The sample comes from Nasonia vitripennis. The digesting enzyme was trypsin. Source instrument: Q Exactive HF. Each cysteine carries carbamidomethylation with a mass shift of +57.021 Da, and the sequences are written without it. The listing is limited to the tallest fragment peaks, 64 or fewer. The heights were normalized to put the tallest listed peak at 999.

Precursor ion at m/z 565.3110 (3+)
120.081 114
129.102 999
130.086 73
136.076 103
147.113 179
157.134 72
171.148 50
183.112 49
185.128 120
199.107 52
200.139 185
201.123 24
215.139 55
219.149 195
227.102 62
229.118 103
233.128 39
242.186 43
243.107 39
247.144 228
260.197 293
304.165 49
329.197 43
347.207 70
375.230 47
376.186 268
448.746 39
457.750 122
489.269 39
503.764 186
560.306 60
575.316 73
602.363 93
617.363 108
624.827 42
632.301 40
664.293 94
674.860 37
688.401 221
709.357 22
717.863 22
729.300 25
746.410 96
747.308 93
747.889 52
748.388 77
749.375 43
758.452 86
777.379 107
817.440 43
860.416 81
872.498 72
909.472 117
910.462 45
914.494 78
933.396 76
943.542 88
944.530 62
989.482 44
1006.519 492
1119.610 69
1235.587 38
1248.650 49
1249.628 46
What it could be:
  AKFVELPYENKDLK, probability 99%
Modifications: none
Theoretical neutral mass: 1692.9087 Da
Matched intensity: 71%
Backbone bonds with an ion: 10 of 13
Order not fixed by the main ion series: A1-K2, N10-D12
Explained peaks: 147.113 y1; 260.197 y2; 617.363 y5; 746.410 y6; 909.472 y7; 1006.519 y8; 503.764 y8^2+; 1119.610 y9; 560.306 y9^2+; 1248.650 y10; 624.827 y10^2+; 747.889 y12^2+; 200.139 b2; 347.207 b3; 575.316 b5; 688.401 b6; 717.863 b12^2+; 129.102 y1-H2O; 130.086 y1-NH3; 242.186 y2-H2O; 989.482 y8-NH3; 183.112 b2-NH3; 329.197 b3-H2O; 709.357 b12-NH3^2+; 201.123 internal VE-CO; 219.149 internal FV-CO; 229.118 internal VE; 247.144 internal FV; 376.186 internal FVE; 489.269 internal FVEL; 632.301 internal PYENK; 120.081 F immonium; 136.076 Y immonium; 748.388 y12^2+ M+1